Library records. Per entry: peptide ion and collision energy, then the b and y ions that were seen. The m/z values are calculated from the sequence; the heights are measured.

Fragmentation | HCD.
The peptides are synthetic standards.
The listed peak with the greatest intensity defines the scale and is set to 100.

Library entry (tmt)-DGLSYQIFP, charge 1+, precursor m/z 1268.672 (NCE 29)
345.197 32 b1
402.219 3 b2
515.303 12 b3
602.335 13 b4
765.398 24 b5
893.457 82 b6
1006.541 98 b7
1153.609 100 b8

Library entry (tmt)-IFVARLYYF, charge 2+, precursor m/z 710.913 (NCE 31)
166.086 13 y1
329.150 25 y2
343.254 66 b1
408.768 23 b5²⁺
465.310 6 b6²⁺
490.323 25 b2
492.213 4 y3
546.842 32 b7²⁺
589.391 26 b3
628.374 49 b8²⁺
660.428 10 b4
761.398 5 y5
832.435 13 y6
929.613 4 b6
931.504 17 y7
1078.572 100 y8
1092.677 10 b7
1255.740 5 b8

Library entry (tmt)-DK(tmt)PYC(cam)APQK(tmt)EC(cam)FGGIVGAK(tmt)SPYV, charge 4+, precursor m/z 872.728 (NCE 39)
118.086 3 y1
281.150 39 y2
345.197 100 b1
351.731 51 b2²⁺
378.202 33 y3
400.258 8 b3²⁺
465.234 11 y4
481.789 28 b4²⁺
561.805 88 b5²⁺
592.674 10 b9³⁺
597.323 59 b6²⁺
635.688 19 b10³⁺
645.849 5 b7²⁺
689.032 26 b11³⁺
702.455 35 b2
709.879 10 b8²⁺
712.411 10 y12²⁺
738.055 6 b12³⁺
757.062 25 b13³⁺
776.069 68 b14³⁺
799.508 4 b3
813.764 17 b15³⁺
822.492 22 y5
846.787 6 b16³⁺
865.794 4 b17³⁺
888.508 9 b9²⁺
893.529 16 y6
950.551 60 y7
953.029 13 b10²⁺
962.571 9 b4
1008.559 7 b19³⁺
1048.571 4 y22³⁺
1049.619 30 y8
1106.578 8 b12²⁺
1122.602 11 b5
1135.089 9 b13²⁺
1148.132 8 y17²⁺
1163.600 26 b14²⁺
1193.639 17 b6
1220.142 8 b15²⁺
1269.676 4 b16²⁺
1276.746 5 y11
1333.706 5 b18²⁺
1393.724 5 y21²⁺

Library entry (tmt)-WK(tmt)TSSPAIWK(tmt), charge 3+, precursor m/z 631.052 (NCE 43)
376.276 100 y1
387.257 14 b2²⁺
416.250 26 b1
437.781 19 b3²⁺
481.297 36 b4²⁺
524.813 53 b5²⁺
562.355 98 y2
573.340 5 b6²⁺
608.858 49 b7²⁺
665.400 9 b8²⁺
675.439 24 y3
738.453 5 y9²⁺
746.476 12 y4
758.440 2 b9²⁺
773.507 7 b2
843.529 24 y5
874.555 5 b3
930.561 6 y6
961.587 4 b4
1017.593 4 y7
1048.619 6 b5
1118.641 4 y8
1145.672 2 b6
1216.709 5 b7
1329.793 1 b8

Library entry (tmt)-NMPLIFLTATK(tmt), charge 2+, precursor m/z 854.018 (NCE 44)
344.213 100 b1
376.276 20 y1
475.254 46 b2
477.323 15 y2
548.361 12 y3
572.306 9 b3
649.408 12 y4
685.390 21 b4
762.492 6 y5
798.474 12 b5
909.561 7 y6
945.543 5 b6
1022.645 2 y7
1058.627 2 b7
1232.782 3 y9

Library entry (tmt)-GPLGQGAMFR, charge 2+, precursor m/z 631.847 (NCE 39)
175.119 95 y1
287.192 66 b1
322.187 12 y2
384.244 8 b2
453.228 10 y3
488.755 5 y9²⁺
497.328 34 b3
554.350 26 b4
581.286 18 y5
682.409 26 b5
709.345 8 y6
739.430 58 b6
766.366 36 y7
810.467 100 b7
879.451 12 y8
941.508 47 b8
976.503 45 y9
1088.576 28 b9

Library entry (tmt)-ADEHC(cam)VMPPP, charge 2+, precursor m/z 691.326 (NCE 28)
116.071 1 y1
213.123 20 y2
310.176 100 y3
416.234 2 b2
421.687 14 b5²⁺
441.217 5 y4
471.221 18 b6²⁺
536.741 28 b7²⁺
545.277 1 b3
585.268 10 b8²⁺
682.336 3 b4
842.366 4 b5
941.435 14 b6
1072.475 62 b7
1169.528 2 b8

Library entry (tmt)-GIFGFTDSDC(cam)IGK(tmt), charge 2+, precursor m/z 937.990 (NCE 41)
287.192 100 b1
376.276 31 y1
400.276 67 b2
433.297 58 y2
546.381 15 y3
547.344 35 b3
604.366 41 b4
706.412 32 y4
751.434 17 b5
821.439 5 y5
852.482 6 b6
908.471 16 y6
967.509 23 b7
1023.498 5 y7
1054.541 3 b8
1124.546 5 y8
1169.568 18 b9
1271.614 2 y9
1328.635 4 y10
1329.598 6 b10
1442.682 1 b11
1475.704 2 y11

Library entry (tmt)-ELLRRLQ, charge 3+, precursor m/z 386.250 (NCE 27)
147.076 7 y1
260.160 3 y2
343.227 10 y5²⁺
359.213 27 b1
371.245 100 b4²⁺
399.769 22 y6²⁺
416.262 6 y3
449.295 9 b5²⁺
472.297 31 b2
505.837 11 b6²⁺
585.381 2 b3

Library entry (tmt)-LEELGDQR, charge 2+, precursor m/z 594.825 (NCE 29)
175.119 5 y1
303.178 100 y2
343.254 4 b1
472.297 5 b2
588.310 5 y5
601.339 9 b3
714.424 5 b4
717.353 3 y6
771.445 3 b5
846.395 4 y7
886.472 84 b6
1014.531 3 b7

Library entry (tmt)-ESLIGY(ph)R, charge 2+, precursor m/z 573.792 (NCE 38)
175.119 79 y1
359.213 54 b1
418.149 5 y2
446.245 41 b2
475.170 27 y3
559.329 100 b3
588.254 26 y4
672.413 50 b4
701.338 13 y5
729.434 40 b5
788.370 43 y6
972.464 20 b6

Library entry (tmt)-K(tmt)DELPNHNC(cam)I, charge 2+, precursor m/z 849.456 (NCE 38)
292.133 9 y2
406.175 7 y3
521.321 33 b5²⁺
543.234 33 y4
578.342 90 b6²⁺
587.428 31 b1
646.872 73 b7²⁺
657.277 7 y5
702.455 99 b2
703.893 68 b8²⁺
754.330 32 y6
783.909 6 b9²⁺
831.498 100 b3
944.582 90 b4
1155.677 73 b6

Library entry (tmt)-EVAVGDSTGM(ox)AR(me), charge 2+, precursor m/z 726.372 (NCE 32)
189.135 31 y1
260.172 10 y2
359.213 91 b1
458.281 61 b2
464.229 2 y4
529.318 60 b3
547.269 3 y11²⁺
565.276 3 y5
628.387 57 b4
652.308 59 y6
767.335 4 y7
800.435 100 b6
824.357 26 y8
887.467 9 b7
923.425 14 y9
988.515 8 b8
994.462 23 y10
1045.536 14 b9
1093.531 17 y11
1192.572 8 b10
1263.609 8 b11

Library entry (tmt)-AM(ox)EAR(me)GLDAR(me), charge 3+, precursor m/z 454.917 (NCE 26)
189.135 2 y1
260.172 78 y2
393.733 43 y7²⁺
409.723 1 b5²⁺
545.304 3 y5
552.289 100 b8²⁺
577.285 13 b3
587.808 2 b9²⁺